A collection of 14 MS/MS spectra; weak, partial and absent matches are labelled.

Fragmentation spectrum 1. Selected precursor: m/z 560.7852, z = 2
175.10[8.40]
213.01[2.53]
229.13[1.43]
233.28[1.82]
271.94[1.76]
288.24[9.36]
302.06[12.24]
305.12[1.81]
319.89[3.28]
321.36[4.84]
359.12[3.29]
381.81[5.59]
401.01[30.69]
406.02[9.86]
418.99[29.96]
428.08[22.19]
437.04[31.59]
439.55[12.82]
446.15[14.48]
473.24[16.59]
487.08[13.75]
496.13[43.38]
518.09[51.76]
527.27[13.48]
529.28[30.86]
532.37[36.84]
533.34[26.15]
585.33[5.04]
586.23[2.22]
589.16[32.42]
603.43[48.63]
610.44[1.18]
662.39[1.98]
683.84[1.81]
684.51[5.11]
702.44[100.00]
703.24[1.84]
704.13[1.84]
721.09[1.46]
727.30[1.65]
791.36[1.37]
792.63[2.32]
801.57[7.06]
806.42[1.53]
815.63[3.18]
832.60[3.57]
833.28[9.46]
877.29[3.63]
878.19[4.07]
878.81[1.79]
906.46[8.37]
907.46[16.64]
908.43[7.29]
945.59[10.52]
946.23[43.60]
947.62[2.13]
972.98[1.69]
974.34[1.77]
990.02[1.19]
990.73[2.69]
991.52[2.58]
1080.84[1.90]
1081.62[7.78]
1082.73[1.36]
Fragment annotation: 175.10 (y1), 288.24 (y2), 302.06 (b3-18 or y5^2+), 319.89 (b3), 401.01 (b4-18 or y7^2+), 418.99 (b4), 518.09 (b5 or y9^2+), 532.37 (y4), 585.33 (y5-18), 589.16 (b6), 603.43 (y5), 684.51 (y6-18), 702.44 (y6), 801.57 (y7), 833.28 (b8), 946.23 (b9)
Peptide: [+27.9949]-GFSVVADEIR
Conf.: 90%
Runners-up: none
Error: -0.2 ppm
Bonds covered: 6 of 9

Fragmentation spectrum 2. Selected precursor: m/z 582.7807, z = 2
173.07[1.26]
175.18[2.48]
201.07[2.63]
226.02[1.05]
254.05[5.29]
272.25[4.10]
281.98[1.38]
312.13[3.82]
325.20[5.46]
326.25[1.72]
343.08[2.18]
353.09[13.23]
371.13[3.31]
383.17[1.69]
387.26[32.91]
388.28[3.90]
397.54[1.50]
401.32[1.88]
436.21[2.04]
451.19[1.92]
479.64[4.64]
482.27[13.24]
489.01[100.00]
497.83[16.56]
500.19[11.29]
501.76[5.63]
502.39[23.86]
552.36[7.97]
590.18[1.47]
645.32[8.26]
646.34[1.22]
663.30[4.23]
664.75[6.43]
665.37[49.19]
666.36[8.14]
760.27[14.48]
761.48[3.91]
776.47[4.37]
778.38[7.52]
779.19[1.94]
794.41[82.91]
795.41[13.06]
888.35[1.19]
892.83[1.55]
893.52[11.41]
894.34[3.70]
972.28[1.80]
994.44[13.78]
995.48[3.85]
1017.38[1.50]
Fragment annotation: 175.18 (y1), 254.05 (b3-18), 353.09 (b4-18), 371.13 (b4), 387.26 (y3), 388.28 (y3 isotope), 482.27 (b5-18), 489.01 (y8-18^2+), 497.83 (y8^2+), 500.19 (b5), 502.39 (y4), 645.32 (b6-18), 646.34 (b6-18 isotope), 663.30 (b6), 665.37 (y5), 666.36 (y5 isotope), 760.27 (b7-18), 776.47 (y6-18), 778.38 (b7), 779.19 (b7 isotope), 794.41 (y6), 795.41 (y6 isotope), 893.52 (y7), 894.34 (y7 isotope), 994.44 (y8), 995.48 (y8 isotope)
Peptide: VATVEYDPN[+0.9840]R
Conf.: 98%
Runners-up: none
Error: +0.8 ppm
Bonds covered: 7 of 9

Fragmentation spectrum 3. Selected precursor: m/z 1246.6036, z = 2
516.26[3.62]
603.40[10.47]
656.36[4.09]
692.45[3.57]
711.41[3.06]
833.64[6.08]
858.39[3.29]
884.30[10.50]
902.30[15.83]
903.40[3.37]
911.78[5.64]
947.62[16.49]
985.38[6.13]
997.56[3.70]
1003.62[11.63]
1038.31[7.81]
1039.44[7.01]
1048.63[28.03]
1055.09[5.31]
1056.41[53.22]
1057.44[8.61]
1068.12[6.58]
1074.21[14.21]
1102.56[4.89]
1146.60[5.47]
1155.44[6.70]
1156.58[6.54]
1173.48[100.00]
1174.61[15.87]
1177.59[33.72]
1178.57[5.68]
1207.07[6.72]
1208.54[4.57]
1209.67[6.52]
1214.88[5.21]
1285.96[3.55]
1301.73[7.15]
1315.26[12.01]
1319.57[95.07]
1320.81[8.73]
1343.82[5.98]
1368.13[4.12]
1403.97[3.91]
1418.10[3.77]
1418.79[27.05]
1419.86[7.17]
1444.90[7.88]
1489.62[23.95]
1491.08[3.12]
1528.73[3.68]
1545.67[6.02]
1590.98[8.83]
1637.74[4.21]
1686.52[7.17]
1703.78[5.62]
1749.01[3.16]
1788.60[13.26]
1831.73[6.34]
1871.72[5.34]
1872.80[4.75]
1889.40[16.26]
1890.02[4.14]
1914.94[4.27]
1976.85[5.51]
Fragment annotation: 516.26 (y5), 603.40 (y6), 833.64 (y8), 884.30 (b8-18), 902.30 (b8), 903.40 (b8 isotope), 947.62 (y9), 985.38 (b9-18), 1003.62 (b9), 1048.63 (y10), 1056.41 (b10-18), 1074.21 (b10), 1155.44 (b11-18), 1173.48 (b11), 1174.61 (b11 isotope), 1177.59 (y11), 1178.57 (y11 isotope), 1301.73 (y13-18), 1319.57 (y13), 1418.79 (y14), 1419.86 (y14 isotope), 1489.62 (y15), 1528.73 (b15-17), 1545.67 (b15), 1590.98 (y16), 1703.78 (y17), 1788.60 (b17), 1831.73 (y18), 1871.72 (b18-18), 1890.02 (b18), 1976.85 (b19)
Peptide: [+42.0106]-VSDTSEQLTAVAAETNETSGQIAK
Conf.: 85%
Runners-up: something else (confidence 15%)
Error: +0.0 ppm
Bonds covered: 13 of 23

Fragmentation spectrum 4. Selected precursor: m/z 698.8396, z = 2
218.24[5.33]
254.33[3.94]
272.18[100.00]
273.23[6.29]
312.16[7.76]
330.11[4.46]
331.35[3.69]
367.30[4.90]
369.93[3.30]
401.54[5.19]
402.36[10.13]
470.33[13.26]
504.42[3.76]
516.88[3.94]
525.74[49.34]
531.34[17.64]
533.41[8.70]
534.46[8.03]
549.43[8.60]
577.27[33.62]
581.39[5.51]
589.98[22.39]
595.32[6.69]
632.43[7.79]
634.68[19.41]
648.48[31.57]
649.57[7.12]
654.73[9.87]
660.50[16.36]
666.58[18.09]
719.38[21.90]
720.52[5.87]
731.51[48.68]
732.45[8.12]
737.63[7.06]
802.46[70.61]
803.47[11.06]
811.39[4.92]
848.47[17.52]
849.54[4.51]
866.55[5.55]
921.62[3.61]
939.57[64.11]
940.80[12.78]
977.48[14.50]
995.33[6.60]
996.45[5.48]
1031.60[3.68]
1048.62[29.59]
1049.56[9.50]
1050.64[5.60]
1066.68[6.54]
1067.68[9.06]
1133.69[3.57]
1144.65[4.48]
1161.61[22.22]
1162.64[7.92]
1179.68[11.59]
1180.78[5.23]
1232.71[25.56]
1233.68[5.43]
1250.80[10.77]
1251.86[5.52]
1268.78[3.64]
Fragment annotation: 218.24 (y2), 312.16 (b3-18), 330.11 (b3), 402.36 (y4), 470.33 (y9^2+), 531.34 (y5), 577.27 (b5-18), 595.32 (b5), 634.68 (y12^2+), 648.48 (b6-18), 649.57 (b6-18 isotope), 660.50 (y6), 666.58 (b6), 719.38 (b7-18), 731.51 (y7), 732.45 (y7 isotope), 802.46 (y8), 803.47 (y8 isotope), 848.47 (b8-18), 866.55 (b8), 921.62 (y9-18), 939.57 (y9), 977.48 (b9-18), 995.33 (b9), 1048.62 (b10-18), 1066.68 (b10), 1067.68 (y10), 1161.61 (b11-18), 1179.68 (b11), 1180.78 (b11 isotope), 1232.71 (b12-18), 1250.80 (b12 or y12-17)
Peptide: EAEQHAAQ[+0.9840]EALAK
Conf.: 99%
Runners-up: none
Error: +1.2 ppm
Bonds covered: 10 of 12

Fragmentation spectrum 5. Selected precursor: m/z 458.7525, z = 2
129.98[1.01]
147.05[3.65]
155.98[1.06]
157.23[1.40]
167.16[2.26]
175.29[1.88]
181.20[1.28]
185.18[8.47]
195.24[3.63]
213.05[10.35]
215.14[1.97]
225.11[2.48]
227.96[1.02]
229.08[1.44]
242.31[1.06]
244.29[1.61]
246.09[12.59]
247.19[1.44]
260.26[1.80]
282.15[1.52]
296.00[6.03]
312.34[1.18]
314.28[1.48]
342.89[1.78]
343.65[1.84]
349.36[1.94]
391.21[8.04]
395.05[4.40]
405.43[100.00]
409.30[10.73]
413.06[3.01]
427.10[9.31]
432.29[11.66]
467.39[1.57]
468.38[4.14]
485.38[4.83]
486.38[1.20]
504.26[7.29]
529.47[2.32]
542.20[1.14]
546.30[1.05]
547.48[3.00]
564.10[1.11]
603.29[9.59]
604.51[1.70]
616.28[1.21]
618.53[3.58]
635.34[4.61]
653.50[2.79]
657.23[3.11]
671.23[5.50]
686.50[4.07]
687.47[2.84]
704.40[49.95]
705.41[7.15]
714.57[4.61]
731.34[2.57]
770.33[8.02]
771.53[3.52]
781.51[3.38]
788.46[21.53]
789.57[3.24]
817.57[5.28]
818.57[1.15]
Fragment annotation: none made
Peptide: no confident match

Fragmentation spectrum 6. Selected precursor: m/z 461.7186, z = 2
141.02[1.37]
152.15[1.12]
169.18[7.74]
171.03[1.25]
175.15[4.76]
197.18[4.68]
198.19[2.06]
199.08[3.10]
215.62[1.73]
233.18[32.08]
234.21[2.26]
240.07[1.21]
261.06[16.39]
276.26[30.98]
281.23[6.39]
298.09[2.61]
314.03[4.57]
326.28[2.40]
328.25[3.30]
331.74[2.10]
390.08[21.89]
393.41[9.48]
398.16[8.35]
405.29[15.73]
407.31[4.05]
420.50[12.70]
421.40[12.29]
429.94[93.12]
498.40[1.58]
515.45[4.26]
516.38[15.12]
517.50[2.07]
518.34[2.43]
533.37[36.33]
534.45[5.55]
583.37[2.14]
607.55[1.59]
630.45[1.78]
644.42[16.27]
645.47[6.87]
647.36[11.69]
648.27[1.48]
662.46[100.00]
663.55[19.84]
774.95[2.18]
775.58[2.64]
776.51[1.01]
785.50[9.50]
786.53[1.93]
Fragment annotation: 175.15 (y1), 233.18 (a2), 261.06 (b2), 276.26 (y2), 331.74 (y5^2+), 390.08 (b3), 405.29 (y3), 515.45 (y4-18), 516.38 (y4-17), 517.50 (y4-17 isotope), 518.34 (b4), 533.37 (y4), 534.45 (y4 isotope), 644.42 (y5-18), 645.47 (y5-18 isotope), 647.36 (b5), 648.27 (b5 isotope), 662.46 (y5), 663.55 (y5 isotope), 775.58 (y6), 776.51 (y6 isotope)
Peptide: M[+15.9949]IQ[+0.9840]QETR
Conf.: 98%
Runners-up: none
Error: +0.1 ppm
Bonds covered: 6 of 6

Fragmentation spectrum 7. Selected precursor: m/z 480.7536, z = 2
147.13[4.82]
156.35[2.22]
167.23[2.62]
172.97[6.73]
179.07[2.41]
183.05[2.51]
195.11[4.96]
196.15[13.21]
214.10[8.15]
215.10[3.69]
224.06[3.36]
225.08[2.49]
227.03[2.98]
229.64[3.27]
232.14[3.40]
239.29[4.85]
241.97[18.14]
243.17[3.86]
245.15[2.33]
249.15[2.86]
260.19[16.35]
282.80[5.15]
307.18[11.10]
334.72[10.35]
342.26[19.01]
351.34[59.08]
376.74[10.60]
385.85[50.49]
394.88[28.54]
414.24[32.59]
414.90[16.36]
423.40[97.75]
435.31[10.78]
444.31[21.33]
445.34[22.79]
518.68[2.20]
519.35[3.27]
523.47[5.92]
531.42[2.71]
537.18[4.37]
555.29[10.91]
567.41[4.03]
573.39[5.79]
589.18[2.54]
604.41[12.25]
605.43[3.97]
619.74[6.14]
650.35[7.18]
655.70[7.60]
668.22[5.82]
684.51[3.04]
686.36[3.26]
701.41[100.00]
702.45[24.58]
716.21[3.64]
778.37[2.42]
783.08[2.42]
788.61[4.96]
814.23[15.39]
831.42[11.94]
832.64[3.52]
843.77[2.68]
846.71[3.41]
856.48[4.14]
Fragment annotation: 147.13 (y1), 172.97 (b2), 232.14 (a3), 241.97 (b3-18), 260.19 (b3), 342.26 (y6-18^2+), 351.34 (y6^2+), 385.85 (y7-18^2+), 394.88 (y7^2+), 414.24 (y8-18^2+), 423.40 (y8^2+), 444.31 (b5), 555.29 (b6-18), 573.39 (b6), 604.41 (y5), 605.43 (y5 isotope), 684.51 (y6-17), 686.36 (b7), 701.41 (y6), 702.45 (y6 isotope), 788.61 (y7), 814.23 (b8)
Peptide: N[+0.9840]GSPSEIKK
Conf.: 98%
Runners-up: none
Error: +0.3 ppm
Bonds covered: 8 of 8

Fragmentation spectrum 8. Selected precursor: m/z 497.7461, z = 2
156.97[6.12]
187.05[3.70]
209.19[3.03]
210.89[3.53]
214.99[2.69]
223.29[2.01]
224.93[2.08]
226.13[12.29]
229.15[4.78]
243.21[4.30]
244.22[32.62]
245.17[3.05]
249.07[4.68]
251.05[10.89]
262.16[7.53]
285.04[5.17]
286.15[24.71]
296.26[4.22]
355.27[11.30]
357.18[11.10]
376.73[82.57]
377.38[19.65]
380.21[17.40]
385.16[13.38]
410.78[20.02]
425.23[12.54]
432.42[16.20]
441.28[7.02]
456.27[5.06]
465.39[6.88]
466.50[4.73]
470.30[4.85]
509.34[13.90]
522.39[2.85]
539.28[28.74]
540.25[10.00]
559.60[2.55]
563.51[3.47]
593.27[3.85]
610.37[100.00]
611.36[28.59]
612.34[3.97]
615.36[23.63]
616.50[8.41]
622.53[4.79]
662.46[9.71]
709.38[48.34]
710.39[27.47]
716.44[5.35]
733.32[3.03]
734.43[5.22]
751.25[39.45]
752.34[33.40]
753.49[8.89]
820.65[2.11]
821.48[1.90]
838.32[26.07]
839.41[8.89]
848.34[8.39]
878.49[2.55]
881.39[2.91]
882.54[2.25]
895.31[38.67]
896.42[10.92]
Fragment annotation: 156.97 (b2), 262.16 (y2), 286.15 (b3), 355.27 (y6^2+), 385.16 (b4), 425.23 (y3), 456.27 (b5), 539.28 (y4), 540.25 (y4 isotope), 593.27 (y5-17), 610.37 (y5), 611.36 (y5 isotope), 709.38 (y6), 710.39 (y6 isotope), 716.44 (b7-17), 733.32 (b7), 838.32 (y7), 839.41 (y7 isotope), 848.34 (b8), 878.49 (y8-17), 895.31 (y8), 896.42 (y8 isotope)
Peptide: VGQ[+0.9840]VANYDK
Conf.: 99%
Runners-up: none
Error: +0.9 ppm
Bonds covered: 8 of 8

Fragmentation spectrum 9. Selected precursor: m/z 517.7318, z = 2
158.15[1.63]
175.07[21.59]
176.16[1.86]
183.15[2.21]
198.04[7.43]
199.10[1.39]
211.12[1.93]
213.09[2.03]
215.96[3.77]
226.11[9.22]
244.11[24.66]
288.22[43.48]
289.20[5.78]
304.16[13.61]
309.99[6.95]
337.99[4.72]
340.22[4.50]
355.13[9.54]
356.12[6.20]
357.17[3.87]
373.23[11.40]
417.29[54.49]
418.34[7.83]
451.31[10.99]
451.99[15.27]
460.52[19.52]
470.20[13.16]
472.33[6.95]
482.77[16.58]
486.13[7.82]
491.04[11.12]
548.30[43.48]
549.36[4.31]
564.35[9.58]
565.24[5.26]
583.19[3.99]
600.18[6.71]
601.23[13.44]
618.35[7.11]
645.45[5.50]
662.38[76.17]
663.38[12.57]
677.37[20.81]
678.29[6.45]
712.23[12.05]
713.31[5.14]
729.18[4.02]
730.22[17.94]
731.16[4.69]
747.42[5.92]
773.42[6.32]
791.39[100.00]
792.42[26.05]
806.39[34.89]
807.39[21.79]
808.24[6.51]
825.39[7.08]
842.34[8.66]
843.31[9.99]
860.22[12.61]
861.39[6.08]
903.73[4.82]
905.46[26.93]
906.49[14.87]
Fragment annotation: 158.15 (y1-17), 175.07 (y1), 226.11 (b2-18), 244.11 (b2), 288.22 (y2), 355.13 (b3-18), 373.23 (b3), 417.29 (y3), 418.34 (y3 isotope), 470.20 (b4-17), 548.30 (y4), 549.36 (y4 isotope), 600.18 (b5-18), 601.23 (b5-17), 618.35 (b5), 662.38 (y5), 663.38 (y5 isotope), 729.18 (b6-18), 730.22 (b6-17), 731.16 (b6-17 isotope), 747.42 (b6), 773.42 (y6-18), 791.39 (y6), 792.42 (y6 isotope), 842.34 (b7-18), 843.31 (b7-17), 860.22 (b7), 861.39 (b7 isotope)
Peptide: NQ[+0.9840]ENMEIR
Conf.: 50%
Runners-up: N[+0.9840]QENMEIR (confidence 50%)
Localization is not certain.

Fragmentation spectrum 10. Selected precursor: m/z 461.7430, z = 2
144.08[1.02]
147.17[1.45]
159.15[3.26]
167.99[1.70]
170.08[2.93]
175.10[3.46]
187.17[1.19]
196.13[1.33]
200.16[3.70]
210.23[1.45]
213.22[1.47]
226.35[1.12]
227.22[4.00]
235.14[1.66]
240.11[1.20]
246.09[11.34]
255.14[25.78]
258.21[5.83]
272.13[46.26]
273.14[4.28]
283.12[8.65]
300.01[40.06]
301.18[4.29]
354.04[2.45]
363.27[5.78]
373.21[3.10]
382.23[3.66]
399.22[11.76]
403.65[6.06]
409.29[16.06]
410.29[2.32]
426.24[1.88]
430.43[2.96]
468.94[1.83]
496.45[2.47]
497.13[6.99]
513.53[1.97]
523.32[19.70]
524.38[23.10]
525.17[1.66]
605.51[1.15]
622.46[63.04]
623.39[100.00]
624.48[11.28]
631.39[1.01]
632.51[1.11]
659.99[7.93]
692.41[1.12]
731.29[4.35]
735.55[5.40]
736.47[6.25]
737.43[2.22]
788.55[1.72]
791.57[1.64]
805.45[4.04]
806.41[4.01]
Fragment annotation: 175.10 (y1), 246.09 (y2), 272.13 (a2), 283.12 (b2-17), 300.01 (b2), 399.22 (b3), 409.29 (y3), 410.29 (y3 isotope), 496.45 (b4-18), 524.38 (y4), 623.39 (y5), 624.48 (y5 isotope), 731.29 (b6-17), 736.47 (y6), 737.43 (y6 isotope)
Peptide: WLVN[+0.9840]YAR
Conf.: 98%
Runners-up: none
Error: +0.6 ppm
Bonds covered: 6 of 6

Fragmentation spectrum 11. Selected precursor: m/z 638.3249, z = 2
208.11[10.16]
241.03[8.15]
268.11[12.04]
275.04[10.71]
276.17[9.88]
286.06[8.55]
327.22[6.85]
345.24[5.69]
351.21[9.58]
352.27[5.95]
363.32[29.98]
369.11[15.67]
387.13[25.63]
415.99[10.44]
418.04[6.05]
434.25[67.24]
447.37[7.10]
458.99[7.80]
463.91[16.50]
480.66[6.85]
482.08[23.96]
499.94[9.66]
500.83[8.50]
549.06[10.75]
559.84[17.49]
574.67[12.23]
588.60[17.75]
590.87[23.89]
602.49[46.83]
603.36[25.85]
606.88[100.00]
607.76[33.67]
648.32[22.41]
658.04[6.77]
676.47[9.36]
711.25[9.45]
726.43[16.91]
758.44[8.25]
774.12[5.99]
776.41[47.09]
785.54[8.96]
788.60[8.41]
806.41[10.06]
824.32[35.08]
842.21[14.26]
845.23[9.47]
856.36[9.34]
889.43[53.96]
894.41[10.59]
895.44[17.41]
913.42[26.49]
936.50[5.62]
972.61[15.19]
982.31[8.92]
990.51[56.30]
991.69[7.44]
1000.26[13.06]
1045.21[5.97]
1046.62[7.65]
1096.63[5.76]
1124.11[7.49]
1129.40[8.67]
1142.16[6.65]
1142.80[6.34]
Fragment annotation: 268.11 (b2-18), 276.17 (y2), 286.06 (b2), 345.24 (y3-18), 369.11 (b3-18), 387.13 (b3), 434.25 (y4), 559.84 (y10^2+), 648.32 (y6), 711.25 (b6-18), 776.41 (y7), 824.32 (b7-18), 889.43 (y8), 895.44 (b8-18), 913.42 (b8), 990.51 (y9), 991.69 (y9 isotope), 1129.40 (b10)
Peptide: [+42.0106]-DQTLQTIASEK
Conf.: 80%
Runners-up: something else (confidence 20%)

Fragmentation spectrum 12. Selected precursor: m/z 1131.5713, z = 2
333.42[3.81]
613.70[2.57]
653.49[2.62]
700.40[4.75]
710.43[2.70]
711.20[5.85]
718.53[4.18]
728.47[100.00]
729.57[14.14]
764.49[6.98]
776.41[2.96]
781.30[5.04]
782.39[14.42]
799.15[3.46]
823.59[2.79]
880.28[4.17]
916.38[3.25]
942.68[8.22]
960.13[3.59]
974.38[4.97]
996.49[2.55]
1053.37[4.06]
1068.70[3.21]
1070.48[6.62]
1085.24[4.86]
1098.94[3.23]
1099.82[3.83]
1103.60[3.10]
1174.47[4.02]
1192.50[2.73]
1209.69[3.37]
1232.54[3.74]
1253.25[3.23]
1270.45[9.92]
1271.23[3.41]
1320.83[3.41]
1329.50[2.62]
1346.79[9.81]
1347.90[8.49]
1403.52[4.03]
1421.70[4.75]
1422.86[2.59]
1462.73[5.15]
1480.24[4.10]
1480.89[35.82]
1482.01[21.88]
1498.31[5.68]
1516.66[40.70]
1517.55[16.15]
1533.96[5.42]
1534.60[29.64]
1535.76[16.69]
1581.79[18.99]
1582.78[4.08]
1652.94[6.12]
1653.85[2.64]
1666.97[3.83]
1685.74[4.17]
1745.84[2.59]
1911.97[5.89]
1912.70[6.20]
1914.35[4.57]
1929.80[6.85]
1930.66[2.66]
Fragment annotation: 710.43 (y7-18), 728.47 (y7), 729.57 (y7 isotope), 764.49 (b7-18), 782.39 (b7), 823.59 (y8-18), 942.68 (y9), 974.38 (b9-18), 1103.60 (b10-18), 1174.47 (b11-18), 1192.50 (b11), 1270.45 (y12), 1403.52 (b13-18), 1421.70 (b13), 1422.86 (b13 isotope), 1462.73 (y14-18), 1480.89 (y14), 1482.01 (y14 isotope), 1516.66 (b14-18), 1517.55 (b14-18 isotope), 1534.60 (b14), 1535.76 (b14 isotope), 1581.79 (y15), 1582.78 (y15 isotope), 1652.94 (y16), 1653.85 (y16 isotope)
Peptide: M[+15.9949]GFEEATPIQ[+0.9840]AQTIPLGLSNK
Conf.: 85%
Runners-up: something else (confidence 15%)
Error: +1.4 ppm
Bonds covered: 8 of 20

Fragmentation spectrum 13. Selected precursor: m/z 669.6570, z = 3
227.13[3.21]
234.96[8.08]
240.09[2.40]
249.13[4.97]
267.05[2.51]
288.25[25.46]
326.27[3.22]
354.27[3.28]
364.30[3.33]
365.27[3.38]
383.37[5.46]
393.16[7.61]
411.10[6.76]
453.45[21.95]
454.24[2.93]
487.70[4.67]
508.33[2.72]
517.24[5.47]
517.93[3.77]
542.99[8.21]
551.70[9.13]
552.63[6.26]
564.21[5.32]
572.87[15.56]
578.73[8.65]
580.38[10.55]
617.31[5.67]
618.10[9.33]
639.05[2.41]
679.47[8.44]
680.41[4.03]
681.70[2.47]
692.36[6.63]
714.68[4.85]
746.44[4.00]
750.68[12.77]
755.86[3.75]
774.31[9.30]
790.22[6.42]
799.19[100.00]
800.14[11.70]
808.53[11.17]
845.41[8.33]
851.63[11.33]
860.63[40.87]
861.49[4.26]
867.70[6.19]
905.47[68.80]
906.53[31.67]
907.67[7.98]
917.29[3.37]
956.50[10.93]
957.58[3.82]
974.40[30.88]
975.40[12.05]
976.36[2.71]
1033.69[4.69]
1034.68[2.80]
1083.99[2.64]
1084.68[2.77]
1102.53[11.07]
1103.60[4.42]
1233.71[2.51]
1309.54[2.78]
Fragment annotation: 288.25 (y2), 393.16 (b4-18), 411.10 (b4), 453.45 (y7^2+), 487.70 (b9^2+), 517.24 (y8^2+), 542.99 (b10-18^2+), 551.70 (b10^2+), 572.87 (y9-18^2+ or y14-18^3+), 578.73 (y14^3+), 580.38 (y4), 679.47 (y5), 680.41 (y5 isotope), 750.68 (y12^2+), 774.31 (b7), 799.19 (y13^2+), 808.53 (y6), 845.41 (b8), 851.63 (b15-18^2+), 860.63 (b15^2+), 867.70 (y14^2+), 905.47 (y7), 906.53 (y7 isotope), 956.50 (b9-18), 957.58 (b9-18 isotope), 974.40 (b9), 975.40 (b9 isotope), 1033.69 (y8), 1034.68 (y8 isotope), 1102.53 (b10), 1103.60 (b10 isotope), 1233.71 (y10)
Peptide: GSEHPHEAQ[+0.9840]KPEVYELR
Conf.: 98%
Runners-up: none
Error: -0.1 ppm
Bonds covered: 11 of 16

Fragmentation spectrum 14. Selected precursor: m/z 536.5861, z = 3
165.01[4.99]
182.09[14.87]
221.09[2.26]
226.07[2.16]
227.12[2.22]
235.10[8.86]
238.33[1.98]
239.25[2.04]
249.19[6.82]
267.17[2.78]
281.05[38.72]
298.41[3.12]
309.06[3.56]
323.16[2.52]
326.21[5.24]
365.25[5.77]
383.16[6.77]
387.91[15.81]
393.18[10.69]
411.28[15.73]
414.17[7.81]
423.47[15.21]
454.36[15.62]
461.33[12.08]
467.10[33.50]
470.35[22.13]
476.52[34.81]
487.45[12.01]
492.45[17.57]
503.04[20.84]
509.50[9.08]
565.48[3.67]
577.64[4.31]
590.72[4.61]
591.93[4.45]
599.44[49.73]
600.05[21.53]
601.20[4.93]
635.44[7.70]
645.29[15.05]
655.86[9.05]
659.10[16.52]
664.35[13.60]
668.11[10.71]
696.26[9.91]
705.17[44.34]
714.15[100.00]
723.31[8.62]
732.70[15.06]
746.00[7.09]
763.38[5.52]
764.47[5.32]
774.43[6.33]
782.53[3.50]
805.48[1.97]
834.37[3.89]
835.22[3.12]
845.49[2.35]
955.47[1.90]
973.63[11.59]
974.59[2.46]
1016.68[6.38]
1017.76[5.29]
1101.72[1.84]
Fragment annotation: 182.09 (y1), 281.05 (y2), 323.16 (b6^2+), 383.16 (a4), 387.91 (b7^2+), 393.18 (b4-18), 411.28 (b4), 423.47 (b8^2+), 476.52 (b13^3+), 487.45 (b9^2+), 599.44 (y10^2+), 600.05 (b11^2+), 635.44 (y5), 645.29 (b6), 664.35 (b12^2+), 668.11 (y11^2+), 705.17 (b13-18^2+), 714.15 (b13^2+), 732.70 (y12^2+), 763.38 (y6), 774.43 (b7), 834.37 (y7), 845.49 (b8), 973.63 (b9), 974.59 (b9 isotope), 1101.72 (b10)
Peptide: GSEHPHEAQKPEVY
Conf.: 99%
Runners-up: none
Error: -0.7 ppm
Bonds covered: 11 of 13

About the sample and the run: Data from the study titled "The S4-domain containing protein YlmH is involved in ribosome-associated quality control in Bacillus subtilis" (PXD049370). Species of origin: Bacillus subtilis subsp. subtilis str. 168. The study looks for new ribosome rescue factors in Bacillus subtilis and identifies YlmH as a ribosome-associated quality control factor. Proteomics of anti-FLAG pull-downs (YlmH-FLAG, other tagged proteins and an untagged control) confirmed that YlmH co-purifies with 50S ribosomal subunit proteins. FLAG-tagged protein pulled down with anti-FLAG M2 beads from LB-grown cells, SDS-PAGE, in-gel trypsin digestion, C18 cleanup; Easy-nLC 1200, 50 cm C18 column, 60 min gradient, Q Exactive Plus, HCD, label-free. Proteins were proteolysed with trypsin. Data acquired on Q Exactive Plus. Fragments were measured at unit resolution, so match them within 0.5 m/z.